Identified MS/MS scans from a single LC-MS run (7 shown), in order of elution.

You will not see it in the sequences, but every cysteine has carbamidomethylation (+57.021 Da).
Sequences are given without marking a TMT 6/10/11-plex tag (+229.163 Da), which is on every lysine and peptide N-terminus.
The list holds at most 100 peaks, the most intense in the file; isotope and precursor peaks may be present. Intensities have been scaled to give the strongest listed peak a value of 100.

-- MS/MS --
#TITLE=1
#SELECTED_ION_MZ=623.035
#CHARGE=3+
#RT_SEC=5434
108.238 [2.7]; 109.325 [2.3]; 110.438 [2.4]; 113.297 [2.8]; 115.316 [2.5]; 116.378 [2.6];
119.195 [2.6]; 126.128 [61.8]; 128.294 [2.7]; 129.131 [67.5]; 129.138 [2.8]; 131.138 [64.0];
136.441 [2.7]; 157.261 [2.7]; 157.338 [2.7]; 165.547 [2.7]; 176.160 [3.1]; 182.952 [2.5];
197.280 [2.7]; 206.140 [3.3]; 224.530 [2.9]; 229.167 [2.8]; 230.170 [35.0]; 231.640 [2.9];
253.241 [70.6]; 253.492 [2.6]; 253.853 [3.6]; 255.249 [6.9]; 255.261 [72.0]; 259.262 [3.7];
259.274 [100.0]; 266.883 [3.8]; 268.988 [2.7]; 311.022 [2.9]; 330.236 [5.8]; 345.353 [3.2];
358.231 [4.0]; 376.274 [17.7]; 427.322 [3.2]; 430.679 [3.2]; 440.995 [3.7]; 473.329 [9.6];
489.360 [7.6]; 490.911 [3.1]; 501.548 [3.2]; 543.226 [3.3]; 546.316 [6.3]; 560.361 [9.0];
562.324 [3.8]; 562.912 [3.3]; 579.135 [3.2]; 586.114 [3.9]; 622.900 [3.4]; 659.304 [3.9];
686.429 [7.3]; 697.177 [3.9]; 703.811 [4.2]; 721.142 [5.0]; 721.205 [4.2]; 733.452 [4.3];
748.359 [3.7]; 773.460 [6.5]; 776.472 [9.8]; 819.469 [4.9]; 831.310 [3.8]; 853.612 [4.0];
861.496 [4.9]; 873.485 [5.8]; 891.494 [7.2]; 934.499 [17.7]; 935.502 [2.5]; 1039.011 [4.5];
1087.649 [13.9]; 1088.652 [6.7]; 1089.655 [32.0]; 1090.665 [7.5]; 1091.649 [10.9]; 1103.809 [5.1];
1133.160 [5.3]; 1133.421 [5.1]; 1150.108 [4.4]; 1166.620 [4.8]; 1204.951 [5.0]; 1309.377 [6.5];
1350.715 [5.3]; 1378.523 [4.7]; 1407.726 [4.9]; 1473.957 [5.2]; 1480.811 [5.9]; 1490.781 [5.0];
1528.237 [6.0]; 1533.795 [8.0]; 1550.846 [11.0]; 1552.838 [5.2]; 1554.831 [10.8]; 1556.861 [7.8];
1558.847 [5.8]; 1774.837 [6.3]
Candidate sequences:
- QKNFDASEIK, probability 90%
Protein match: Uncharacterized protein (MGAL_10B077567, A0A8B6HIW0)
Measured neutral mass: 1866.083 Da
Order taken from the database: K2-F4, A6-E8
What each peak is:
- 126.128: reporter ion
- 129.131: reporter ion
- 129.138: reporter ion
- 131.138: reporter ion
- 230.170: cleaved tag
- 330.236: a1
- 358.231: b1
- 376.274: y1
- 489.360: y2
- 546.316: b5(2+)
- 776.472: y5
- 873.485: y6-H2O
- 891.494: y6

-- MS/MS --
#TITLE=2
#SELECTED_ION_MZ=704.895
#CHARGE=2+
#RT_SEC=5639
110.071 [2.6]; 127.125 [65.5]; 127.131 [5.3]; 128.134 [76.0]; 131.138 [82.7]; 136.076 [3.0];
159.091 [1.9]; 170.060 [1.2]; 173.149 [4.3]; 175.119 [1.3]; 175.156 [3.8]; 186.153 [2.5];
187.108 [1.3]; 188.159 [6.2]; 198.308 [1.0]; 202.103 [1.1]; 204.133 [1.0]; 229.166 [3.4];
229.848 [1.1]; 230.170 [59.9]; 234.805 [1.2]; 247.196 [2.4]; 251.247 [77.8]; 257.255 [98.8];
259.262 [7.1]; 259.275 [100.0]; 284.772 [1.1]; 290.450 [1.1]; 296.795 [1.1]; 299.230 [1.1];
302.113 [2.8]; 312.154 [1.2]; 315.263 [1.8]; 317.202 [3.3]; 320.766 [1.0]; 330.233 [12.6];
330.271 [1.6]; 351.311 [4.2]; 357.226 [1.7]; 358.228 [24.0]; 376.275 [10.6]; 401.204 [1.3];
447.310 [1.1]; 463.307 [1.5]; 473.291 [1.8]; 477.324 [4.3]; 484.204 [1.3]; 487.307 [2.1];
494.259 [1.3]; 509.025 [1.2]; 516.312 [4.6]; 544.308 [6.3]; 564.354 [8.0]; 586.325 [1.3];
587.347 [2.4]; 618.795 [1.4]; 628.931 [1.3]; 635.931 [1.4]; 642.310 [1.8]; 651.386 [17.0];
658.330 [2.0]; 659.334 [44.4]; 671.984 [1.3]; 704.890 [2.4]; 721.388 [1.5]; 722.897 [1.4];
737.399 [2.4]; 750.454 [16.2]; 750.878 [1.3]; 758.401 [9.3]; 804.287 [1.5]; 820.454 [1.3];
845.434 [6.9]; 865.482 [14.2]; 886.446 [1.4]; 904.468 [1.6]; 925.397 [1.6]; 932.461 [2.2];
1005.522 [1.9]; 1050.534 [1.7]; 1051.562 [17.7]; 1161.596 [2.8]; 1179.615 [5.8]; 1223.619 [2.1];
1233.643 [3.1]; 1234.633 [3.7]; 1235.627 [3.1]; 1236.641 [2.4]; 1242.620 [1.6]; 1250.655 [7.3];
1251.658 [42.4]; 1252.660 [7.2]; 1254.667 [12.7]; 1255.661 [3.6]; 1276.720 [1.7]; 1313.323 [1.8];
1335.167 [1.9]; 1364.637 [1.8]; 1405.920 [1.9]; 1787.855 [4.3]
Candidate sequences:
- QWDVSSTK, probability 99%
Protein match: Eukaryotic translation initiation factor 3 subunit M (MGAL_10B009980, A0A8B6FAS4)
Measured neutral mass: 1407.775 Da
Order taken from the database: none
What each peak is:
- 127.125: reporter ion
- 127.131: reporter ion
- 128.134: reporter ion
- 131.138: reporter ion
- 159.091: imm(W)
- 230.170: cleaved tag
- 330.233: a1
- 358.228: b1
- 376.275: y1
- 477.324: y2
- 516.312: a2
- 544.308: b2
- 564.354: y3
- 642.310: b3-NH3
- 651.386: y4
- 659.334: b3
- 704.890: precursor(2+)
- 750.454: y5
- 758.401: b4
- 845.434: b5
- 865.482: y6
- 904.468: a6
- 932.461: b6
- 1051.562: y7

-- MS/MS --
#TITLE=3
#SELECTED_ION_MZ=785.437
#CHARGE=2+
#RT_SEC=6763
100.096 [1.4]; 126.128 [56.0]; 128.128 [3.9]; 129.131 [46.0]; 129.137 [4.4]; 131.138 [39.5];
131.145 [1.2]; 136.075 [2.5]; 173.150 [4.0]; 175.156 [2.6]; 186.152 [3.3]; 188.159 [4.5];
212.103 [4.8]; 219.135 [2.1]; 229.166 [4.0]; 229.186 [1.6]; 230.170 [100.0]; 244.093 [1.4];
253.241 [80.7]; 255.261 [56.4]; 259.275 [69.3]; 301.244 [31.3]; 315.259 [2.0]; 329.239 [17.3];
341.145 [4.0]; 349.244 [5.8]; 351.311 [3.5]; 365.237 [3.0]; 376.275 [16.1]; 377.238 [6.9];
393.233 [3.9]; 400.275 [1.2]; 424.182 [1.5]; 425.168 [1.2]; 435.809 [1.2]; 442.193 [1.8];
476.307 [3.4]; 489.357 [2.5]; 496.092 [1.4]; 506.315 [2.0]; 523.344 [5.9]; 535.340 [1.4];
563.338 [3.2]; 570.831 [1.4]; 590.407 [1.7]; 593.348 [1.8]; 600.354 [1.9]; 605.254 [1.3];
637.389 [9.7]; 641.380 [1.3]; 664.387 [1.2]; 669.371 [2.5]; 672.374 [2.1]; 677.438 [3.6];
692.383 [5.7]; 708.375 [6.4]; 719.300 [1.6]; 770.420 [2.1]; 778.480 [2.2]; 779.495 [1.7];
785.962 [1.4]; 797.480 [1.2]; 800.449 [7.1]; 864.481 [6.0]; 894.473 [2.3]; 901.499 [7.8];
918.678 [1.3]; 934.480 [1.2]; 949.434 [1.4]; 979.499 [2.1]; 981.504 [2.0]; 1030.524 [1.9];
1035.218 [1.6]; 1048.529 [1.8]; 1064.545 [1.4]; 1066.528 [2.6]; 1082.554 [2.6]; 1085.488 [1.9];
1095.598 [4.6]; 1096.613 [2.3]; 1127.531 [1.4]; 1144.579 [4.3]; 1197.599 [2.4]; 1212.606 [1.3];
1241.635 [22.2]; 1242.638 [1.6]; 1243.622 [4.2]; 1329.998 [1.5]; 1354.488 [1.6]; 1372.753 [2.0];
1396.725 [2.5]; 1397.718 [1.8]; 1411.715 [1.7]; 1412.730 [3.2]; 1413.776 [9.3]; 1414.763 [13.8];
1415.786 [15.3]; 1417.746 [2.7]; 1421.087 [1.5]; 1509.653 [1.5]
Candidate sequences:
- VPNETYNFK, probability 99%
Protein match: Domain of unknown function with conserved HDNR motif domain-containing protein (MGAL_10B056787, A0A8B6DWI9)
Measured neutral mass: 1568.859 Da
Order taken from the database: N3-E4
What each peak is:
- 126.128: reporter ion
- 128.128: reporter ion
- 129.131: reporter ion
- 129.137: reporter ion
- 131.138: reporter ion
- 131.145: reporter ion
- 136.075: imm(Y)
- 230.170: cleaved tag
- 301.244: a1
- 329.239: b1
- 341.145: internal-PNE
- 376.275: y1
- 442.193: internal-PNET
- 506.315: y2-NH3
- 523.344: y2
- 605.254: internal-PNETY
- 637.389: y3
- 641.380: a4
- 669.371: b4
- 719.300: internal-PNETYN
- 770.420: b5
- 800.449: y4
- 901.499: y5
- 1144.579: y7
- 1241.635: y8
- 1242.638: y8 isotope

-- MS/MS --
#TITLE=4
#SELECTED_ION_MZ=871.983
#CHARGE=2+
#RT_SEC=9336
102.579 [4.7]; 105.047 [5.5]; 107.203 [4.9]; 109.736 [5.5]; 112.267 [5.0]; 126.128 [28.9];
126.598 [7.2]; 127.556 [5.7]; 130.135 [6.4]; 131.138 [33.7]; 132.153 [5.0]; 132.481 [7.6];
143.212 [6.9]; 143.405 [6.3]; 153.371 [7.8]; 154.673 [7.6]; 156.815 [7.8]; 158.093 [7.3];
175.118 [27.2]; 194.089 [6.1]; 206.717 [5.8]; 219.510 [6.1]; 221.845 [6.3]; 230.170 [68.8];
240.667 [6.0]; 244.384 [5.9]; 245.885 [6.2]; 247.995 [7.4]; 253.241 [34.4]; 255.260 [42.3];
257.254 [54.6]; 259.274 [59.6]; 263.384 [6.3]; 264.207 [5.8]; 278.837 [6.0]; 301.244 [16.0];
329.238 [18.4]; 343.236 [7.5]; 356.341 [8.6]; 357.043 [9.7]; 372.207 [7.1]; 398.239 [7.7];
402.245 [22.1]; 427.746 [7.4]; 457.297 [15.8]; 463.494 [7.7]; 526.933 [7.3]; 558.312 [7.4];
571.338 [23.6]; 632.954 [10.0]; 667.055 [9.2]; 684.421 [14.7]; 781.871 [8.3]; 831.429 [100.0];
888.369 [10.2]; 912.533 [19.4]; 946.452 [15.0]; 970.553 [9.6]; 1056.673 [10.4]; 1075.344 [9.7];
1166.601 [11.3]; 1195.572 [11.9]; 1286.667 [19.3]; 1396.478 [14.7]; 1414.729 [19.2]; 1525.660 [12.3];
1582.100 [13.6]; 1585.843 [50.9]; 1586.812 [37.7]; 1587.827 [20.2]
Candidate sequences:
- VQNLLDGLGSDQVR, probability 99%
Protein match: Caprin-1 (MGAL_10B085998, A0A8B6D5B7)
Measured neutral mass: 1741.951 Da
Order taken from the database: G7-D11, Q12-V13
What each peak is:
- 126.128: reporter ion
- 130.135: reporter ion
- 131.138: reporter ion
- 158.093: y1-NH3
- 175.118: y1
- 230.170: cleaved tag
- 301.244: a1
- 329.238: b1
- 402.245: y3
- 457.297: b2
- 571.338: b3
- 684.421: b4
- 831.429: y8
- 912.533: b6
- 946.452: y9
- 1286.667: y12
- 1414.729: y13

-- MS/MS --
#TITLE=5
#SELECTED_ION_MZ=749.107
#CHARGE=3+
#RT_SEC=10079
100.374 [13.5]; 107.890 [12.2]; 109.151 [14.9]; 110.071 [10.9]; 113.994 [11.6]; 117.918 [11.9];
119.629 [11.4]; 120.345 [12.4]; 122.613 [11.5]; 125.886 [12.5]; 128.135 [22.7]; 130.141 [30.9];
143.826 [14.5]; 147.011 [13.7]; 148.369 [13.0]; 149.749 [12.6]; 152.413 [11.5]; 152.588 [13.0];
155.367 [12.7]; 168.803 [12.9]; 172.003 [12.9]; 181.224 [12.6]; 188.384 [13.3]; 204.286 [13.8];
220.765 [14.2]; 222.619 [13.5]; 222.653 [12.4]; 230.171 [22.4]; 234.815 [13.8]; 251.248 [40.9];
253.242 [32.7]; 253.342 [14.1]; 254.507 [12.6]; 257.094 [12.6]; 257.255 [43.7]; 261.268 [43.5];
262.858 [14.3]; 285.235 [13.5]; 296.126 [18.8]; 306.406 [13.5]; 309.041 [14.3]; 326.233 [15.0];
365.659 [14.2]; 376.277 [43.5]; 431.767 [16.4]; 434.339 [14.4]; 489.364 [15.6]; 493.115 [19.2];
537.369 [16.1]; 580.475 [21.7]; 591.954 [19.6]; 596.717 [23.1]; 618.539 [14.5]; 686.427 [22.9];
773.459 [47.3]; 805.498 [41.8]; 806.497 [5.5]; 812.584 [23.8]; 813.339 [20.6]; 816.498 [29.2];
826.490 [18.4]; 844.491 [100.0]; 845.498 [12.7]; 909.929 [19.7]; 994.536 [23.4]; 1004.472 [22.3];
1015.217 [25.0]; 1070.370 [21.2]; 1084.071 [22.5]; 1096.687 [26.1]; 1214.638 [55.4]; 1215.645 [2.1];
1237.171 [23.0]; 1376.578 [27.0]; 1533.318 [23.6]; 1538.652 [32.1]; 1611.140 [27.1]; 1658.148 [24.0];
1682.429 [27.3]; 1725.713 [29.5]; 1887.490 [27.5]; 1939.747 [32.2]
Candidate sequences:
- LITESAPDTGLLNTTIK, probability 90%
Measured neutral mass: 2244.299 Da
Order taken from the database: L1-E4, P7-G10, N13-T15
What each peak is:
- 128.135: reporter ion
- 130.141: reporter ion
- 230.171: cleaved tag
- 376.277: y1
- 489.364: y2
- 686.427: b4
- 773.459: b5
- 805.498: y5
- 806.497: y5 isotope
- 816.498: a6
- 826.490: b6-H2O
- 844.491: b6
- 845.498: b6 isotope
- 1214.638: b10
- 1215.645: b10 isotope

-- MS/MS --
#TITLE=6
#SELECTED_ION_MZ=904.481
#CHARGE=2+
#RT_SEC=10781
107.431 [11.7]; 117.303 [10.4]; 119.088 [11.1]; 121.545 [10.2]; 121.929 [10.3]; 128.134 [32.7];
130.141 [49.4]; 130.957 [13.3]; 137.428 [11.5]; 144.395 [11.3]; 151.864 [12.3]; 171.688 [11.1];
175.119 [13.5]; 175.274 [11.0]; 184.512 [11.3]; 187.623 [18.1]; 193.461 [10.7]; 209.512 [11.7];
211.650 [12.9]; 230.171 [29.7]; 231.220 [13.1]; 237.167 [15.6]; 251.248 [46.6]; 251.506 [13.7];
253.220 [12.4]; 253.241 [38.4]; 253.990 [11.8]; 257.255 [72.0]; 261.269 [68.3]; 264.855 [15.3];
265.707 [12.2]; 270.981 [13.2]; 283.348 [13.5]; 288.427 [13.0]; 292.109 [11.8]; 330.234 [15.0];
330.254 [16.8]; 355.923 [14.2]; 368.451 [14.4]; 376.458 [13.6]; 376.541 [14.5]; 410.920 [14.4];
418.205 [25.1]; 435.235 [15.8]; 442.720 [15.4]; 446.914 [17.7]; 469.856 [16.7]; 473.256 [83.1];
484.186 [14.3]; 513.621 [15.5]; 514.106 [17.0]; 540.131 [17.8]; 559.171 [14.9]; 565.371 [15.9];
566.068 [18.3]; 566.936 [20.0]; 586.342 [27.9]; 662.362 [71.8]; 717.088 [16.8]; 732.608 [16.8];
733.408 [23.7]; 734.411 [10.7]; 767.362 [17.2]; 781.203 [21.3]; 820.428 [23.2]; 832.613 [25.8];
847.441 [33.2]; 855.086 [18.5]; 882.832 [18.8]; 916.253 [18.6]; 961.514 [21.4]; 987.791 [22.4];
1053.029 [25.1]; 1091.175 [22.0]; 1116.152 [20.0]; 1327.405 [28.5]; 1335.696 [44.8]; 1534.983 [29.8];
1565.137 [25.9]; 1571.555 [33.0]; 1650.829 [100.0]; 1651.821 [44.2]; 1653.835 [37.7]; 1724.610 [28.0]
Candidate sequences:
- QDIFNAIDNIPYR, probability 99%
Protein match: Collagen, type VI, alpha (MGAL_10B022863, A0A8B6H779)
Measured neutral mass: 1806.947 Da
Order taken from the database: Q1-D2, A6-D8, N9-I10, P11-Y12
What each peak is:
- 128.134: reporter ion
- 130.141: reporter ion
- 175.119: y1
- 230.171: cleaved tag
- 330.234: a1
- 418.205: y3-NH3
- 435.235: y3
- 473.256: b2
- 586.342: b3
- 662.362: y5
- 733.408: b4
- 734.411: b4 isotope
- 961.514: y8
- 1335.696: y11

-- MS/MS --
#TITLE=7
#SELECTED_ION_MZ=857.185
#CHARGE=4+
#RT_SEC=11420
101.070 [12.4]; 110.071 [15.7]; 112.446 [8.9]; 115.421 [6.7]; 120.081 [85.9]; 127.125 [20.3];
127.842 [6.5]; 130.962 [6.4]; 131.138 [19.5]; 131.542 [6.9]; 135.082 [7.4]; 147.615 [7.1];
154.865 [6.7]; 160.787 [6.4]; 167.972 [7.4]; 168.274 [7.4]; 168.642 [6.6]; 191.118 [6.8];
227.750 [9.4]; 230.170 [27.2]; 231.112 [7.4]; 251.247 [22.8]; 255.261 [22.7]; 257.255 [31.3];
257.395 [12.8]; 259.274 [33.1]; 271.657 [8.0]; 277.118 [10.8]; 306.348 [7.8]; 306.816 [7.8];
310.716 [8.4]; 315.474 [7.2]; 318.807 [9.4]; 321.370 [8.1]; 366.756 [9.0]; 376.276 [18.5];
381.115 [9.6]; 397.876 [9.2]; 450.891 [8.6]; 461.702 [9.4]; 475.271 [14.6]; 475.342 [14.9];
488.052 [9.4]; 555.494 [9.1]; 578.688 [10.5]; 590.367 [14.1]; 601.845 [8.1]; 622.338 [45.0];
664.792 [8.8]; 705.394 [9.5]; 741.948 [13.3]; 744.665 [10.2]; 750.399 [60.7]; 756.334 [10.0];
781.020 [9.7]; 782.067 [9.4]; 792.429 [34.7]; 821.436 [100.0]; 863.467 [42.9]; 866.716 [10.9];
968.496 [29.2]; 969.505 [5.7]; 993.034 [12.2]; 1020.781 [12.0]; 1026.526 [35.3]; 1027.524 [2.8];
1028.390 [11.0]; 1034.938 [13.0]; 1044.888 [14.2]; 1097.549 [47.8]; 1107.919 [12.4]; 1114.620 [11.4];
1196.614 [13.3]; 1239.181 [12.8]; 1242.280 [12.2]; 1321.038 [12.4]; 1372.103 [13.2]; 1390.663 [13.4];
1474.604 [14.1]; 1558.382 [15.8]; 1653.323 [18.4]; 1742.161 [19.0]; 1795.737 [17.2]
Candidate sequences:
- SGTFQAFEVFGQQLLHNEHYASDDVK, probability 99%
Protein match: Spectrin alpha (MGAL_10B045158, A0A8B6D810)
Measured neutral mass: 3424.711 Da
Order taken from the database: S1-T3, F10-H19
What each peak is:
- 101.070: imm(Q)
- 110.071: imm(H)
- 120.081: imm(F)
- 127.125: reporter ion
- 131.138: reporter ion
- 230.170: cleaved tag
- 277.118: internal-FE
- 376.276: y1
- 475.271: b3
- 475.342: y2
- 590.367: y3
- 622.338: b4
- 705.394: y4
- 750.399: b5
- 792.429: y5
- 821.436: b6
- 863.467: y6
- 968.496: b7
- 969.505: b7 isotope
- 1026.526: y7
- 1027.524: y7 isotope
- 1097.549: b8
- 1196.614: b9

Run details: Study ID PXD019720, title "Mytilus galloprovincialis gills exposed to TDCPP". Species sampled: Mytilus galloprovincialis. Experimental condition: run type: fraction series; material: gills; mixed conditions: control, solvent control (acetone) and TDCPP 10 µg/L at 7 and 28 days; extract: high pH reversed-phase peptide fraction; fraction: fraction 5. Digestion was done with trypsin. The measurements were made on LTQ Orbitrap Elite.